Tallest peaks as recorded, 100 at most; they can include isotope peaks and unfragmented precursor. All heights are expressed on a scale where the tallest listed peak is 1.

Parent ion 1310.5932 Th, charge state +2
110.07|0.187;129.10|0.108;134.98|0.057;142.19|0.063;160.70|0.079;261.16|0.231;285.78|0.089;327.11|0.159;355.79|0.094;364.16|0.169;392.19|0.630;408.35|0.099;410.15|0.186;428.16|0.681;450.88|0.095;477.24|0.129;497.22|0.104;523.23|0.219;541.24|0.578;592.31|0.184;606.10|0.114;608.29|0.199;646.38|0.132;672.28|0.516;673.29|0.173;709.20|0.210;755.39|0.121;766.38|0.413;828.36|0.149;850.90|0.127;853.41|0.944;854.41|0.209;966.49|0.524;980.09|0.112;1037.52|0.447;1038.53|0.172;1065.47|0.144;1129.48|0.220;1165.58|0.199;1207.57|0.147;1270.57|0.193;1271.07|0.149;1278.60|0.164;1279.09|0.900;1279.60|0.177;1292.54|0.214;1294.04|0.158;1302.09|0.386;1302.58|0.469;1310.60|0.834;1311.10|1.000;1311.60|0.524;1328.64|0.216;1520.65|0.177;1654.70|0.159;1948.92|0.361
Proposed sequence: [Acetyl]-M[Oxidation]HTLMSNQQYYQALSSSSIMNK
Certainty: near certain
Lower-ranked matches: none found
Mods: acetylation on the N-terminus and oxidation on M1 | Calculated monoisotopic mass: 2619.1767 Da | Share of listed intensity explained: 74% | Bonds covered: 14 of 21 | Protein: Tropomodulin-1 (TMOD1, P28289) | Taxon: Homo sapiens | Observed mass: 2619.172 Da | Order not shown by the fragments: M1-H2, S6-Q9, S18-I19, N21-K22
Peak labels:
261.16 y2
392.19 y3
592.31 y5
766.38 y7
853.41 y8
966.49 y9
1037.52 y10
1165.58 y11
1328.64 y12
1948.92 y17
327.11 b2
428.16 b3
541.24 b4
672.28 b5
1129.48 b9
1292.54 b10
1654.70 b13
129.10 y1-H2O
1207.57 y21-NH3++
364.16 b3-CH4SO
410.15 b3-H2O
477.24 b4-CH4SO
523.23 b4-H2O
1065.47 b9-CH4SO
1302.09 precursor-NH3++
1310.60 precursor++
110.07 immonium H
673.29 b5 iso1
1038.53 y10 iso1
1302.58 precursor-NH3++ iso1
1311.10 precursor++ iso1
1311.60 precursor++ iso2

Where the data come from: The analysed material came from Homo sapiens. The experiment used HCD for fragmentation.